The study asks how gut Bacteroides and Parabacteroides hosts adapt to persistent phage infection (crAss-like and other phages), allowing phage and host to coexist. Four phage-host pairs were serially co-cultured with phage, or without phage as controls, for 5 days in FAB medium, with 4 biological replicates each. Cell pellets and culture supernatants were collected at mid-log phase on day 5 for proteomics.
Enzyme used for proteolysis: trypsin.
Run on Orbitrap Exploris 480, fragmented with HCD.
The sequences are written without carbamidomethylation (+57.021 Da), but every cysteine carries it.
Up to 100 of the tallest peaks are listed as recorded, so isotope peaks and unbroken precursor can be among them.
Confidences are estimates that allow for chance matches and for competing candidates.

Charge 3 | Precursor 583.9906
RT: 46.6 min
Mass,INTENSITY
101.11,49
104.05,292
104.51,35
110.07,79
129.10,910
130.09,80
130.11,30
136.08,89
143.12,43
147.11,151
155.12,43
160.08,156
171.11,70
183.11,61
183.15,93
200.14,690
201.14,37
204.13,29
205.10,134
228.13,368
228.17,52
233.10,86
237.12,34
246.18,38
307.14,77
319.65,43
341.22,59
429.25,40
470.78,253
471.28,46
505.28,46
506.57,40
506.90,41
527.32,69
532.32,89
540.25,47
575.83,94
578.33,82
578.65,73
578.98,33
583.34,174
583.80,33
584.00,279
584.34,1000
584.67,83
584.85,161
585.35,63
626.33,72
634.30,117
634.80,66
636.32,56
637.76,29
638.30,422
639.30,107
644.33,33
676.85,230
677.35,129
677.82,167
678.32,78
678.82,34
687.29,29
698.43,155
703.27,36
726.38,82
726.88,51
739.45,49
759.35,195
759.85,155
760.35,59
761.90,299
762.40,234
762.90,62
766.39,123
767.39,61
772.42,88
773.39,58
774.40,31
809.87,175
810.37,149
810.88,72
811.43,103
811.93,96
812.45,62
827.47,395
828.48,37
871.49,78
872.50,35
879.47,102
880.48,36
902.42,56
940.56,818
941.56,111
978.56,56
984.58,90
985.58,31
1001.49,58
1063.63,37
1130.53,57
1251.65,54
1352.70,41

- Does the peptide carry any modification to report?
  No, nothing to report.

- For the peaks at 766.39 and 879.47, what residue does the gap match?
  Gap 113.08: leucine or isoleucine (L/I), residue mass 113.08.

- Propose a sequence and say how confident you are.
  KVAVTGSEVLKPAYCK
Posterior probability: 99%

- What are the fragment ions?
  129.10: y1-18
638.30: y5
761.90: y14^2+
762.40: y14^2+ M+1
676.85: y12^2+
147.11: y1
677.35: y12^2+ M+1
766.39: y6
639.30: y5 M+1
811.43: y15^2+
879.47: y7
811.93: y15^2+ M+1
984.58: b10
136.08: imm Y
772.42: b8
726.38: y13^2+
130.09: y1-17
871.49: b9
307.14: y2
626.33: y11^2+
762.90: y14^2+ M+2
767.39: y6 M+1
1251.65: y11
228.17: b2
726.88: y13^2+ M+1
101.11: a1
319.65: y5^2+
1352.70: y12
872.50: b9 M+1
985.58: b10 M+1
130.11: y1-18 M+1
Probably co-isolated: NIIEIRPQGK, charge 2, m/z 584.34; its peaks: y2 204.13, b2 228.13, b3 341.22, y4 429.25, y5 585.35, y6 698.43, y7 827.47, y8 940.56